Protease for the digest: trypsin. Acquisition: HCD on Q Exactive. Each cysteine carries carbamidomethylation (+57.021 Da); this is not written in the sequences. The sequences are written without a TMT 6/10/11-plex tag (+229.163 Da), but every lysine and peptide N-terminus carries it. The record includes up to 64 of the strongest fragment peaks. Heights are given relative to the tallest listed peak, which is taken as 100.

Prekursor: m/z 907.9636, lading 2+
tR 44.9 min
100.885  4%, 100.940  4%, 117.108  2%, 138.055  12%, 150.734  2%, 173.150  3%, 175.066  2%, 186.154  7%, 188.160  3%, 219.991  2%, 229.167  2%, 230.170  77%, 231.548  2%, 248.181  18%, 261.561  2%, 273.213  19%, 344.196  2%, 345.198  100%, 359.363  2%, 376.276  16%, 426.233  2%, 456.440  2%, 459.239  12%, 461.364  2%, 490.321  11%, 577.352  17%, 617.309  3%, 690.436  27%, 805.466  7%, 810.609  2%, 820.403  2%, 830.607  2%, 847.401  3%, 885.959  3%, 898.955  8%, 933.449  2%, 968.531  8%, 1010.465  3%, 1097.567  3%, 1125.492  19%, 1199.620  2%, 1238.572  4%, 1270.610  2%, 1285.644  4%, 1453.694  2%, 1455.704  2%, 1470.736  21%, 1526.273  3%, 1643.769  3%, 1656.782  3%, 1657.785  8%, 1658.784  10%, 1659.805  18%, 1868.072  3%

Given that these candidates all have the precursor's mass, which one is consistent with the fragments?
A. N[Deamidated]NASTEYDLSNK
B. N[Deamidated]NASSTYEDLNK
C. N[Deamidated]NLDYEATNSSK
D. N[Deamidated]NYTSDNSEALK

Option A: N[Deamidated]NASTEYDLSNK. How many b and y ions does each candidate match? 16 for A, 7 for B, 4 for C and 4 for D.

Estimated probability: 99%
Matched peaks:
whole tag: 230.170
b1: 345.198
y1: 376.276
b2: 459.239
y2: 490.321
y3: 577.352
b4: 617.309
y4: 690.436
y5: 805.466
b6: 847.401
precursor-H2O^2: 898.955
y6: 968.531
b7: 1010.465
y7: 1097.567
b8: 1125.492
b9: 1238.572
y9: 1285.644
y11-NH3: 1453.694
y11: 1470.736